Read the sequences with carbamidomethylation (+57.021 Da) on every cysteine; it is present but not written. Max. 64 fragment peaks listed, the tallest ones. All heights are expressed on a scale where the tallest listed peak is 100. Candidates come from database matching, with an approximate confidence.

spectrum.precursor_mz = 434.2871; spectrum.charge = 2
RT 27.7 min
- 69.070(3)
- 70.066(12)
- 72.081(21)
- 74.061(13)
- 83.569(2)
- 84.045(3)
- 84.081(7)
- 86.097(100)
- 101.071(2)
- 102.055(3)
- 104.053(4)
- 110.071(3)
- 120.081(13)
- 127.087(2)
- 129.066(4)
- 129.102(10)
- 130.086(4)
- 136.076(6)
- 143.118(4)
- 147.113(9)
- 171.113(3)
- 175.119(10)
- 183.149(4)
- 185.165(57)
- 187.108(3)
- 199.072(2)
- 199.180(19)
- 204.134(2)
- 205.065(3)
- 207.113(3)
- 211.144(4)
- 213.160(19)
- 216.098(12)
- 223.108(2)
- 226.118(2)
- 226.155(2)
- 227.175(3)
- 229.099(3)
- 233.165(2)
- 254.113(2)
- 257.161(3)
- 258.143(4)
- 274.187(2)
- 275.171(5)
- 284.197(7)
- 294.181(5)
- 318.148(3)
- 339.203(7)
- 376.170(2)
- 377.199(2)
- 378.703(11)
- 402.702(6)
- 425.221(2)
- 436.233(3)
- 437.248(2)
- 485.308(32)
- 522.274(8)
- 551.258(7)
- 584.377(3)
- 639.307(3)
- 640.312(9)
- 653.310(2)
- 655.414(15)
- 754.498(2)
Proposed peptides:
  IVAVPLQK, secure, 98%
PTMs: none; Molecular formula: C41H74N10O10; Error: +0.8 ppm; Share of listed intensity explained: 64%; From protein: Plexin domain-containing protein 2 (PSYICH_LOCUS9013, A0A9P0GB97); Location: 93-100; Organism: Psylliodes chrysocephalus; Residues the ladder does not order: I1-V2, P5-L6
Annotated peaks: 70.07 immonium P, 72.08 immonium V, 84.05 immonium Q-NH3, 84.08 immonium K-NH3, 86.10 immonium L/I, 101.07 immonium Q, 129.10 y1-H2O, 130.09 y1-NH3, 143.12 int VA-CO, 147.11 y1, 171.11 int VA, 183.15 int PL-CO, 185.17 a2, 211.14 int PL, 213.16 b2, 257.16 y2-H2O, 258.14 y2-NH3, 275.17 y2, 284.20 b3, 339.20 int PLQ, 485.31 y4, 584.38 y5, 655.41 y6

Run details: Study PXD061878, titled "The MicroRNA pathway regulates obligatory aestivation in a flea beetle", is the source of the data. Species: Psylliodes chrysocephalus. Conditions of this sample: material: whole body, adult females (pool of 4). Cleaved with trypsin. Note that the data were acquired on Q Exactive with HCD fragmentation.